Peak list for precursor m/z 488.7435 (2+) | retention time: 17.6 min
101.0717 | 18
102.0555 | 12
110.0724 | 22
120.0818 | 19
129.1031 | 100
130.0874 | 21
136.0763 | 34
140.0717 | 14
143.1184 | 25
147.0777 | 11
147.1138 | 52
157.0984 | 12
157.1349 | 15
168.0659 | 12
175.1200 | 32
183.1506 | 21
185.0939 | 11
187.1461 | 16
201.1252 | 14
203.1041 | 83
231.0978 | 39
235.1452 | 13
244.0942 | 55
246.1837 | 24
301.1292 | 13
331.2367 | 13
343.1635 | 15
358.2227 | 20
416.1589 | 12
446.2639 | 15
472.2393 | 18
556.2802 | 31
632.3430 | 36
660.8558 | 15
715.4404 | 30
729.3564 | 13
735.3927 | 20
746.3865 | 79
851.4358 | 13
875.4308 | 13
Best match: TENWDAIK
Est. probability: 99%
Calculated mass: 975.4662 Da
Matched intensity: 47%
Species: Acididesulfobacillus acetoxydans
Annotated peaks:
m/z 147.11: y(1)
m/z 331.24: y(3)
m/z 446.26: y(4)
m/z 632.34: y(5)
m/z 746.39: y(6)
m/z 875.43: y(7)
m/z 231.10: b(2)
m/z 129.10: y(1)-H2O
m/z 130.09: y(1)-NH3
m/z 729.36: y(6)-NH3
m/z 203.10: a(2)
m/z 416.16: internal NWD
m/z 102.06: imm(E)

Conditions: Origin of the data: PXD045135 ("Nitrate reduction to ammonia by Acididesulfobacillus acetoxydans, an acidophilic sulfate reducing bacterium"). The specimen is from Acididesulfobacillus acetoxydans. The sample: strain: DSM 29876; material: cells; medium: anoxic basal medium with glycerol and yeast extract; time: mid-exponential phase; treatment: nitrate as electron acceptor (20 mM nitrate). Enzymatic digestion was performed using trypsin. Tandem mass spectra were obtained on Orbitrap Exploris 480 by means of HCD fragmentation.